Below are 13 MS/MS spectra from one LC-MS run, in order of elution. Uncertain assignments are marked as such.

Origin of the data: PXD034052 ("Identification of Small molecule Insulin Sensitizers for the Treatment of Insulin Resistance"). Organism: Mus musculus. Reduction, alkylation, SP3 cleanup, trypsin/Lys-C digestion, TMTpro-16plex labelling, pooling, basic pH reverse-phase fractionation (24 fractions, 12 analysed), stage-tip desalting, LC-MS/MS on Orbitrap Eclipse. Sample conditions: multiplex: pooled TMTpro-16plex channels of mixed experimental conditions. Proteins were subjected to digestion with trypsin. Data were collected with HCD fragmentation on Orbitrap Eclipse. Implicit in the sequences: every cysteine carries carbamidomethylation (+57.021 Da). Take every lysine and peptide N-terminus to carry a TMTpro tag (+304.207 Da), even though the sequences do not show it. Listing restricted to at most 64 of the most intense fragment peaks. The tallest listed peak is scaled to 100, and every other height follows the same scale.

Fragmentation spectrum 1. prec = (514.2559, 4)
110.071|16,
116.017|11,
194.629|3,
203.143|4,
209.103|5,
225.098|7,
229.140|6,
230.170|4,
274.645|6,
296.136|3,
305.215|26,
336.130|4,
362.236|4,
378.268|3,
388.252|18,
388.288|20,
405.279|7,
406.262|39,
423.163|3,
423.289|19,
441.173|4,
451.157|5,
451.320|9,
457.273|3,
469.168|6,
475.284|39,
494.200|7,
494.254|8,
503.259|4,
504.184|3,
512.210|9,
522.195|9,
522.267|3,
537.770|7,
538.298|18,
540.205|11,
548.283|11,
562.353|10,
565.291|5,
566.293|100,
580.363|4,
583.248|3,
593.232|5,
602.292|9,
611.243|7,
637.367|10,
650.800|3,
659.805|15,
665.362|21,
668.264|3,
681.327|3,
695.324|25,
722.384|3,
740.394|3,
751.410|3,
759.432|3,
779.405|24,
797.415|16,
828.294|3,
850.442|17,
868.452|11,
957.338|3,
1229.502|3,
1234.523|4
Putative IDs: no reliable match

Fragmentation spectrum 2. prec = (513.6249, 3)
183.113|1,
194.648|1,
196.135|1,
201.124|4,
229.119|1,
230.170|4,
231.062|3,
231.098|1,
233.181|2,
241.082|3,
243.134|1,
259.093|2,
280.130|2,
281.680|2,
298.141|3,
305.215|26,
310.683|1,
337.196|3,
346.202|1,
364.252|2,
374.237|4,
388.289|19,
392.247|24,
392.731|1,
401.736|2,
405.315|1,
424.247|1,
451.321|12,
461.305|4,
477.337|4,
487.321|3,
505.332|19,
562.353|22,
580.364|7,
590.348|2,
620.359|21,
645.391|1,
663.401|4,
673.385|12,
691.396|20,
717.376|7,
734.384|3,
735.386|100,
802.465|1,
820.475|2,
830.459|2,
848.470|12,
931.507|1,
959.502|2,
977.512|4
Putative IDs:
1. SIDDLE[Dehydrated]EK (uncertain)
2. SIDDLEE[Dehydrated]K (outside chance)
Localization is not certain.
Assignments, assuming the first:
ID-CO internal: 201.124
ID internal: 229.119
DD internal: 231.062
E[Dehydrated]E internal: 241.082
y2-H2O²⁺: 281.680
cleaved tag: 305.215
y3-H2O²⁺: 337.196
y3²⁺: 346.202
a1: 364.252
b1: 392.247
y1: 451.321
a2: 477.337
b2-H2O: 487.321
b2: 505.332
y2-H2O: 562.353
y2: 580.364
b3: 620.359
y3-H2O: 673.385
y3: 691.396
b4-H2O: 717.376
b4: 735.386
a5: 820.475
b5-H2O: 830.459
b5: 848.470
a6: 931.507
b6: 959.502

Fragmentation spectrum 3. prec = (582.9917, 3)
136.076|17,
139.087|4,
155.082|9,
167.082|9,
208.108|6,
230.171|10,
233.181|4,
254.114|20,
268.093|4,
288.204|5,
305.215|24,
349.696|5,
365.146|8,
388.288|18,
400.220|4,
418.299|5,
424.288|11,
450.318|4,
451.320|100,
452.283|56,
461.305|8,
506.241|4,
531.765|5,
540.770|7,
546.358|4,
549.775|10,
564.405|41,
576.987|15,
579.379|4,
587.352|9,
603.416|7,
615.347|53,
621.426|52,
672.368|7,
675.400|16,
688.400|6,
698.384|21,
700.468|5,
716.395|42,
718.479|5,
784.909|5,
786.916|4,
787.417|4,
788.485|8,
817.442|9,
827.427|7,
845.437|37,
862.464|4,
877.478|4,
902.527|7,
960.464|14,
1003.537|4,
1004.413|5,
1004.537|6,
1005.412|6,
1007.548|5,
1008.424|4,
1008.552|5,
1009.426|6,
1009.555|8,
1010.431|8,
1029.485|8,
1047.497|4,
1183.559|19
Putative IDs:
1. FYTEDS[Dehydrated]PGLK (probable)
Mods: dehydration on S6; Monoisotopic mass: 1745.9485 Da; Explained intensity: 70%; Source protein: Protein transport protein Sec61 subunit beta (Sec61b, Q9CQS8)
Assignments:
Imm-Y: 136.076
S[Dehydrated]P-CO internal: 139.087
PG internal: 155.082
S[Dehydrated]P internal: 167.082
cleaved tag: 305.215
a1: 424.288
y1: 451.320
b1: 452.283
y2: 564.405
parent-H2O³⁺: 576.987
a2: 587.352
y3-H2O: 603.416
b2: 615.347
y3: 621.426
a3: 688.400
b3-H2O: 698.384
y4-H2O: 700.468
b3: 716.395
y4: 718.479
a4: 817.442
b4-H2O: 827.427
b4: 845.437
y6: 902.527
b5: 960.464
b6: 1029.485
b8: 1183.559

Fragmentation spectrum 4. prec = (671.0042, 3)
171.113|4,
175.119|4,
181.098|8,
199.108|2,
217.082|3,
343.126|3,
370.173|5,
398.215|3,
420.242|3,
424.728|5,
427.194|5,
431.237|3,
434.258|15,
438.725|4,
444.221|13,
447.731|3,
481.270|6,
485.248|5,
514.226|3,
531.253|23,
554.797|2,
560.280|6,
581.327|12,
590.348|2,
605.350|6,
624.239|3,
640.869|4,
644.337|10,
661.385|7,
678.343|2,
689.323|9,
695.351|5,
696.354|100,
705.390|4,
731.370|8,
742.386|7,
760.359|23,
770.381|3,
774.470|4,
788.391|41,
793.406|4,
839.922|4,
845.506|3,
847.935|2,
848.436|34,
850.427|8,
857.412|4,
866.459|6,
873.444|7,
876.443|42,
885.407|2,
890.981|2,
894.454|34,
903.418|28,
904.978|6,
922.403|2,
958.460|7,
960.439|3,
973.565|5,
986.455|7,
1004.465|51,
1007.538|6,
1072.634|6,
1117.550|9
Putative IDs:
1. EFDPTITDGSLSGPS[Formyl]R (probable)
Mods: formylation on S15; Monoisotopic mass: 2009.9867 Da; Explained intensity: 68%; Source protein: Caldesmon 1 (Cald1, E9QA15)
Assignments:
PT-CO internal: 171.113
y1: 175.119
PT-H2O internal: 181.098
PT internal: 199.108
TD internal: 217.082
y3-NH3: 370.173
y4-NH3: 427.194
b1: 434.258
y4: 444.221
y5-NH3: 514.226
y5: 531.253
b2: 581.327
y6: 644.337
b3-H2O: 678.343
b3: 696.354
y7: 731.370
y8-H2O: 770.381
y8: 788.391
b4: 793.406
a5: 866.459
b5-H2O: 876.443
y9-H2O: 885.407
b5: 894.454
y9: 903.418
y10-H2O: 986.455
y10: 1004.465
b6: 1007.538
y11: 1117.550

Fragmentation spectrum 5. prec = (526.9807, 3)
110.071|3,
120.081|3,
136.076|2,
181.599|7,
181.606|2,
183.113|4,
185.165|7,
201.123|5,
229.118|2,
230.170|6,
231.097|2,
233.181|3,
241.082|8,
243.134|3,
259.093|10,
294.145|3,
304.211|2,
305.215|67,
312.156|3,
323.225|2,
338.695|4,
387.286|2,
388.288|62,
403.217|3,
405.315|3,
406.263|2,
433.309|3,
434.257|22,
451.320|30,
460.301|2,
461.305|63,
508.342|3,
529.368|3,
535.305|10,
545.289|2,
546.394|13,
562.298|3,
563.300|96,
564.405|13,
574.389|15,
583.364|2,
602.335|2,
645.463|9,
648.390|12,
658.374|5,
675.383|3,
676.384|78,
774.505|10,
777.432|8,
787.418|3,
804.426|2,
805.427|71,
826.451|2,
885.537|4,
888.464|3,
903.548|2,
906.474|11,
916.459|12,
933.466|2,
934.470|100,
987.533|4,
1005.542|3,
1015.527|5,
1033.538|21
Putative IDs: no reliable match

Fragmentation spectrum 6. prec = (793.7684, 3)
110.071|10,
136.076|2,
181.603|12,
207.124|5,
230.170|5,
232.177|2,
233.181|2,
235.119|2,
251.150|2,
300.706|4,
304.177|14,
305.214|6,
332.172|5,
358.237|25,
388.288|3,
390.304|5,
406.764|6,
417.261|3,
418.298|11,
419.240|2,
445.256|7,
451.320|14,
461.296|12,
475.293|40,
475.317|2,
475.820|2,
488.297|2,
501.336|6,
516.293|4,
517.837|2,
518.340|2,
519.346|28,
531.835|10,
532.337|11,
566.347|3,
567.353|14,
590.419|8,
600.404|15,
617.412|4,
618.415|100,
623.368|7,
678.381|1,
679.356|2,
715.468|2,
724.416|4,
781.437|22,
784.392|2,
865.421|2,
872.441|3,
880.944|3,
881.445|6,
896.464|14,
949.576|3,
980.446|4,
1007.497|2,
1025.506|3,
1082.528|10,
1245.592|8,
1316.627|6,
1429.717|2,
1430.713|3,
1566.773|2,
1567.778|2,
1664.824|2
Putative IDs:
1. ITVPPHLAYGEN[Deamidated]GTGDK as its M+1 isotope (probable)
Mods: deamidation on N12; Monoisotopic mass: 2377.2775 Da; Explained intensity: 78%; Source protein: Peptidyl-prolyl cis-trans isomerase FKBP10 (Fkbp10, Q61576)
Assignments:
Imm-H: 110.071
Imm-Y: 136.076
PH-CO internal: 207.124
PH internal: 235.119
HL internal: 251.150
cleaved tag: 305.214
PPH internal: 332.172
a1: 390.304
b1: 418.298
PHLA internal: 419.240
PPHL internal: 445.256
y1: 451.320
b6²⁺: 475.293
b2-H2O: 501.336
PPHLA internal: 516.293
b2: 519.346
b7²⁺: 531.835
b7²⁺ 13C: 532.337
y2: 566.347
b8²⁺: 567.353
a3: 590.419
b3-H2O: 600.404
b3: 618.415
y3: 623.368
PPHLAY internal: 679.356
b4: 715.468
y4: 724.416
y5: 781.437
y14²⁺: 880.944
y14²⁺ 13C: 881.445
y6: 896.464
b6: 949.576
y7-H2O: 1007.497
y7: 1025.506
y8: 1082.528
y9: 1245.592
y10: 1316.627
y11: 1429.717
y11 13C: 1430.713
y12: 1566.773
y12 13C: 1567.778

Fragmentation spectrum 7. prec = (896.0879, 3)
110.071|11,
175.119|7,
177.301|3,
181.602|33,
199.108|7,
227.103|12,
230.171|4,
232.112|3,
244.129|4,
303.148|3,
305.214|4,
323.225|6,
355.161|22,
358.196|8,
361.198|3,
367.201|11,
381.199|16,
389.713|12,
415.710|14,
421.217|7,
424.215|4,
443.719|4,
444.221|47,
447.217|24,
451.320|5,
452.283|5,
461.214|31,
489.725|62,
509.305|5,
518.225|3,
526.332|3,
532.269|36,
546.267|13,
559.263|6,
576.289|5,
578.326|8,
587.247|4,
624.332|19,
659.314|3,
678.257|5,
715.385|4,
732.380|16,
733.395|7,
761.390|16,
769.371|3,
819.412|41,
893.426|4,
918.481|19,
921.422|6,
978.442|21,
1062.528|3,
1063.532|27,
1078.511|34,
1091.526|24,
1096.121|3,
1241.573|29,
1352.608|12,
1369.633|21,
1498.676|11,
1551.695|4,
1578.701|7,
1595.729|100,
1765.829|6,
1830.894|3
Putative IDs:
1. FGS[Formyl]HCGIPEQYCVSGVNTWR (probable)
Mods: formylation on S3; Monoisotopic mass: 2685.2389 Da; Explained intensity: 71%; Source protein: Myoferlin (Myof, Q69ZN7)
Assignments:
Imm-H: 110.071
y1: 175.119
PE-CO internal: 199.108
PE internal: 227.103
VSG internal: 244.129
cleaved tag: 305.214
PEQ internal: 355.161
y2: 361.198
b4²⁺: 381.199
b1: 452.283
b5²⁺: 461.214
b6²⁺: 489.725
b2: 509.305
PEQY internal: 518.225
b7²⁺: 546.267
y4-NH3: 559.263
y4: 576.289
b3: 624.332
b9²⁺: 659.314
PEQYC internal: 678.257
y6: 732.380
a4: 733.395
b4: 761.390
y7: 819.412
a5: 893.426
y8: 918.481
b5: 921.422
b6: 978.442
a7: 1063.532
y9: 1078.511
b7: 1091.526
y10: 1241.573
y11-NH3: 1352.608
y11: 1369.633
y12: 1498.676
y13-NH3: 1578.701
y13: 1595.729
y15: 1765.829

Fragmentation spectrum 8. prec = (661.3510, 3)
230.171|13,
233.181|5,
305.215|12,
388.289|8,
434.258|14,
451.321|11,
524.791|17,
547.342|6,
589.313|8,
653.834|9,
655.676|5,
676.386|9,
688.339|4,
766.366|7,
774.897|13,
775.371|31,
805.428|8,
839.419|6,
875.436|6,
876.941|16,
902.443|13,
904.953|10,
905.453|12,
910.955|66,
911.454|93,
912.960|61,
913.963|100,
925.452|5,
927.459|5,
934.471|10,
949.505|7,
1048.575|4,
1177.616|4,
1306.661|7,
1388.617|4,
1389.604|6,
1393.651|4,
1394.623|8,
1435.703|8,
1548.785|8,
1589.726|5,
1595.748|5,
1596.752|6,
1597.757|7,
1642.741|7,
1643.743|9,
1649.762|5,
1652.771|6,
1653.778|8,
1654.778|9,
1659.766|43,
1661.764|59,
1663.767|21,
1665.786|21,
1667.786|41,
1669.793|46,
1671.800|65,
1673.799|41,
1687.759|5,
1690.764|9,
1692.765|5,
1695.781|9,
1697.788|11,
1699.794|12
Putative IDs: unassigned

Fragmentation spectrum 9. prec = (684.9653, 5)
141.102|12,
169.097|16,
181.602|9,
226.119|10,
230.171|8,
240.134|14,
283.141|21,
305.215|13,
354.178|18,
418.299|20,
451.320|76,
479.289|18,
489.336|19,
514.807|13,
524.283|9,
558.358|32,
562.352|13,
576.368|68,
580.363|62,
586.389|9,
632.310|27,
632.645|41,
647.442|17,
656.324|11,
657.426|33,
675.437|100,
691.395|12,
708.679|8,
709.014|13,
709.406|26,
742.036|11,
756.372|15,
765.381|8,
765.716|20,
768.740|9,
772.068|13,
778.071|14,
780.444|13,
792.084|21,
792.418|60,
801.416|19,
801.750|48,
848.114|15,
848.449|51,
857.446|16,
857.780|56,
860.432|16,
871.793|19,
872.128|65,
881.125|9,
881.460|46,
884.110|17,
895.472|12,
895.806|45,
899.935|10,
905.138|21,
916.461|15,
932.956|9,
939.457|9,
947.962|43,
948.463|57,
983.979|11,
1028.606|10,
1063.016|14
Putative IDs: no peptide assigned

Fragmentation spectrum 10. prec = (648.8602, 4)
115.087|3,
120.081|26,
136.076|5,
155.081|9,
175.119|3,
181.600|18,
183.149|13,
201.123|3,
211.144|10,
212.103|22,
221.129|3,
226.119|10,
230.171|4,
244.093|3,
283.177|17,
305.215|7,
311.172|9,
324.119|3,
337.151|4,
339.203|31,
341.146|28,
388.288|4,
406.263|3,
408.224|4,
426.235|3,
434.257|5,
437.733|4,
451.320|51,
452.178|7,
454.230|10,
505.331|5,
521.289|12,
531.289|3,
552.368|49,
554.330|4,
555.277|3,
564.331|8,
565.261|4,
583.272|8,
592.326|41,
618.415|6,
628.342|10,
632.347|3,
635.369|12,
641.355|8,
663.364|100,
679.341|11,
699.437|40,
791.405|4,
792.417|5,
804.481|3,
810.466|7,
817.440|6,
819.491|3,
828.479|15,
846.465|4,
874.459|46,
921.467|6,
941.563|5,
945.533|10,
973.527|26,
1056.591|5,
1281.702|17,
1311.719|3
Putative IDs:
1. TS[Formyl]AAPGGVPLQPQDLEFTK (uncertain)
2. T[Formyl]SAAPGGVPLQPQDLEFTK (outside chance)
Localization is not certain.
Source protein: Cytochrome b-c1 complex subunit 2, mitochondrial (Uqcrc2, Q9DB77)
Assignments, assuming the first:
Imm-F: 120.081
PG internal: 155.081
PL-CO internal: 183.149
PL internal: 211.144
PGG internal: 212.103
QP internal: 226.119
QD internal: 244.093
cleaved tag: 305.215
PGGV internal: 311.172
PLQ internal: 339.203
PQD internal: 341.146
b1: 406.263
PGGVP internal: 408.224
y1: 451.320
PQDL internal: 454.230
b2: 521.289
y2: 552.368
a3: 564.331
PQDLE internal: 583.272
b3: 592.326
y8-H2O²⁺: 632.347
a4: 635.369
y8²⁺: 641.355
b4: 663.364
PLQPQD internal: 679.341
y3: 699.437
y4-H2O: 810.466
b6: 817.440
y4: 828.479
a7: 846.465
b7: 874.459
y5: 941.563
a8: 945.533
b8: 973.527
y6: 1056.591
y8: 1281.702
b11: 1311.719

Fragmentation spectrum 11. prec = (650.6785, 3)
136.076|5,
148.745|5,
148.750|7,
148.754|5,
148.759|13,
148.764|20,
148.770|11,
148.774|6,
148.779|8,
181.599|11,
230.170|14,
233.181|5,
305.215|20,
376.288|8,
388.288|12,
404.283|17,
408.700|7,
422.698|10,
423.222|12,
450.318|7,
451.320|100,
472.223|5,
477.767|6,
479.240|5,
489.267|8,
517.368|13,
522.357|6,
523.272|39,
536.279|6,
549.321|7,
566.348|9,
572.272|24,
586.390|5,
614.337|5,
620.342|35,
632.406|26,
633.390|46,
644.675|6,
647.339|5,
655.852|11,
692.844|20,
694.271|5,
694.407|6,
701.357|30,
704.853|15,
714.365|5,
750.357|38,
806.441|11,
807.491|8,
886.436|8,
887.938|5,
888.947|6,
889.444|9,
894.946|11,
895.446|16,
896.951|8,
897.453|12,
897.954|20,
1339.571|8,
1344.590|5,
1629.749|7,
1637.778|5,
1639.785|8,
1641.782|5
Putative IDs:
1. VLCELADLQDK + a calcium ion in place of two protons (+37.947 Da) (site open) (probable)
Source protein: T-complex protein 1 subunit alpha (Tcp1, P11983)
Assignments:
cleaved tag: 305.215
a1: 376.288
b1: 404.283
y1: 451.320
y5-NH3²⁺: 472.223
b2: 517.368
y2-NH3: 549.321
y2: 566.348
parent-H2O³⁺: 644.675
y3: 694.407
b4: 806.441
y4: 807.491

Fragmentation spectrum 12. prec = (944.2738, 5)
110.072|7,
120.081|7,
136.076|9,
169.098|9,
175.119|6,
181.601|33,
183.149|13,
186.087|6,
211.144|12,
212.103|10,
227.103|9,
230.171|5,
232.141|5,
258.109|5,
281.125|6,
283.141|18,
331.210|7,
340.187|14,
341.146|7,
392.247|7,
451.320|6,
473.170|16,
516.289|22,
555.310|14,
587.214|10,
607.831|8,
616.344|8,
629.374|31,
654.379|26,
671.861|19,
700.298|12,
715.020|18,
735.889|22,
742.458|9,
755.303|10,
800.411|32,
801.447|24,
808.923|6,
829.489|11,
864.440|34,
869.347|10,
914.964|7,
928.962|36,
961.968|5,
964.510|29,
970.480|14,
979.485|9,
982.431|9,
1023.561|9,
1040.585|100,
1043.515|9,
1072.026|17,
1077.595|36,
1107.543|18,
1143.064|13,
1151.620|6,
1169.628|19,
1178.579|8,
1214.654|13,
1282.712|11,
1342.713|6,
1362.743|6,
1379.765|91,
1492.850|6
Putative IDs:
1. SYVFYLHQQEQETQGAAAPANPEMDNLPLEPNSILGQVGR as its M+1 isotope (probable)
Mods: only the fixed ones; Monoisotopic mass: 4715.3251 Da; Explained intensity: 88%; Source protein: Bcl-2 homologous antagonist/killer (Bak1, O08734)
Assignments:
Imm-H: 110.072
Imm-F: 120.081
Imm-Y: 136.076
AP internal: 169.098
y1: 175.119
LP-CO internal: 183.149
QG internal: 186.087
LP internal: 211.144
NP internal: 212.103
PE internal: 227.103
y2: 232.141
QE internal: 258.109
PAN internal: 283.141
y3: 331.210
PLE internal: 340.187
NPE internal: 341.146
b1: 392.247
PEMD internal: 473.170
y5: 516.289
b2: 555.310
PEMDN internal: 587.214
b7²⁺: 607.831
y6: 629.374
b3: 654.379
b8²⁺: 671.861
PEMDNL internal: 700.298
b9²⁺: 735.889
y7: 742.458
b10²⁺: 800.411
b4: 801.447
y8: 829.489
b11²⁺: 864.440
b12²⁺: 928.962
b5: 964.510
b13-H2O²⁺: 970.480
b13²⁺: 979.485
y10-NH3: 1023.561
y10: 1040.585
b14²⁺: 1043.515
b15²⁺: 1072.026
b6: 1077.595
b16²⁺: 1107.543
b17²⁺: 1143.064
y11-H2O: 1151.620
y11: 1169.628
b18²⁺: 1178.579
b7: 1214.654
y12: 1282.712
b8: 1342.713
y13-NH3: 1362.743
y13: 1379.765
y14: 1492.850

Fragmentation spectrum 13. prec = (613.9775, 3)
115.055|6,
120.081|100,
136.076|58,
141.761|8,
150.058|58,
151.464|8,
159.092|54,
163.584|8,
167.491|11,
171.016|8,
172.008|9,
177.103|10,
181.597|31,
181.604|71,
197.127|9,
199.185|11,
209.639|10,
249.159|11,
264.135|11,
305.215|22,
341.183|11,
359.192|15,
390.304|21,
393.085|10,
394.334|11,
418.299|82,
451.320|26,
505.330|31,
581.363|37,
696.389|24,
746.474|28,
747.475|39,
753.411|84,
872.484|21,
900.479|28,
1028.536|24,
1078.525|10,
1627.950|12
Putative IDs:
1. LYDGFQYLTN[Deamidated]GIM (probable)
Mods: deamidation on N10; Monoisotopic mass: 1838.9085 Da; Explained intensity: 54%; Source protein: Phosphatidylinositol 4-kinase beta (Pi4kb, Q8BKC8)
Assignments:
Imm-F: 120.081
Imm-Y: 136.076
y1: 150.058
cleaved tag: 305.215
a1: 390.304
b1: 418.299
b2: 581.363
b3: 696.389
b4: 753.411
a5: 872.484
b5: 900.479
b6: 1028.536